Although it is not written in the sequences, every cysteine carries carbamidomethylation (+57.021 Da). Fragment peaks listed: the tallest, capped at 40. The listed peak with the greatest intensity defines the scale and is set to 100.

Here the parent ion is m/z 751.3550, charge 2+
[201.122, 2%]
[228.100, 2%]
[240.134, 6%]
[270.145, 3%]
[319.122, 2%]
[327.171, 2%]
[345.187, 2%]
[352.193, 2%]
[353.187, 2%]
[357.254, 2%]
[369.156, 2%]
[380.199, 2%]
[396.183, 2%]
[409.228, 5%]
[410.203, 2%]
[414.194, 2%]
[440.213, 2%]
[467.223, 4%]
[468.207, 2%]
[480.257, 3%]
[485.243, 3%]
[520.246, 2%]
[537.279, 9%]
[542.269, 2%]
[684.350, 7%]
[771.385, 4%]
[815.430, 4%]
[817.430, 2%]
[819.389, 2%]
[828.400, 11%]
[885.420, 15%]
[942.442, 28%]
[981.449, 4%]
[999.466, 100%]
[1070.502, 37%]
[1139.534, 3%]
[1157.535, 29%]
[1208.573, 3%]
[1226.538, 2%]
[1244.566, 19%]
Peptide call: GSTVSAGLFSM(+15.99)CLR
Reliability: high, 90%
Not ruled out: none found
Molecular formula: C62H104N18O21S2
Precursor mass error: -7.3 ppm
Matched intensity: 63%
Bond coverage: 4 of 13
Peak identities: 942.442 y7, 999.466 y8 +G, 1070.502 y9 +A, 1157.535 y10 +S, 981.449 y8-H2O, 1139.534 y10-H2O, 228.100 b3-H2O, 327.171 b4-H2O, 414.194 b5-H2O, 485.243 b6-H2O, 201.122 int TV

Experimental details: The sample material stems from Cyprinus carpio. Experimental condition: material: skin mucus; treatment: non-exposed control; group: non-exposed control. Digestion was done with trypsin. Acquisition was done on TripleTOF 5600.